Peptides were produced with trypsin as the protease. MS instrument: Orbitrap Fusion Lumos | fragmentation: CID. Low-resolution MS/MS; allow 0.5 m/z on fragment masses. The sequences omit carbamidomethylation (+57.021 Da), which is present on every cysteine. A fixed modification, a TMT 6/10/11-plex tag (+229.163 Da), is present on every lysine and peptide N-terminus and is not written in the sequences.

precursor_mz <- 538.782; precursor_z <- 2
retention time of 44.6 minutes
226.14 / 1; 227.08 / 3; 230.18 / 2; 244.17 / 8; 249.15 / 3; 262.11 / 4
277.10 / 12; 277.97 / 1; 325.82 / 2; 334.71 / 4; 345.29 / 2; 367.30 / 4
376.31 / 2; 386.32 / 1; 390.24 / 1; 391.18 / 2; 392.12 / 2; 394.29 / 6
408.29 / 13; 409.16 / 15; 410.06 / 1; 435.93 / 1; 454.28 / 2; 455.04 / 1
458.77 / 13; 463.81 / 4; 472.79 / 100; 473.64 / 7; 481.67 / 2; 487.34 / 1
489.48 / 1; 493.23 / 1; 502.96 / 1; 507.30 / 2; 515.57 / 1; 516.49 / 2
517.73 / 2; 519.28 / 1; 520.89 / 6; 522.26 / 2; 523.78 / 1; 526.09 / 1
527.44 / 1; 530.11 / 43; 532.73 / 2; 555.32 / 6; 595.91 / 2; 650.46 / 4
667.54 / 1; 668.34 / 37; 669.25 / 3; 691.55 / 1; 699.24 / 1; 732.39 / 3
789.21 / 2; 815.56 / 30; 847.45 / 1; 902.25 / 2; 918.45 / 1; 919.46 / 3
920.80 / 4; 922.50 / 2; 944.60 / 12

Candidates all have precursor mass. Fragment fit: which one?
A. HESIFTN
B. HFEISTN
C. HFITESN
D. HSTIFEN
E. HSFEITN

It is D, HSTIFEN. Matched b and y ion counts: 3 for A, 3 for B, 3 for C, 12 for D and 4 for E.

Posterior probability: 0.99
Annotation:
262.11 y2
409.16 y3
522.26 y4
367.30 b1
555.32 b3
668.34 b4
815.56 b5
408.29 b5²⁺
944.60 b6
472.79 b6²⁺
244.17 y2-H2O
391.18 y3-H2O
650.46 b4-H2O
530.11 precursor-H2O²⁺
410.06 y3 iso1
669.25 b4 iso1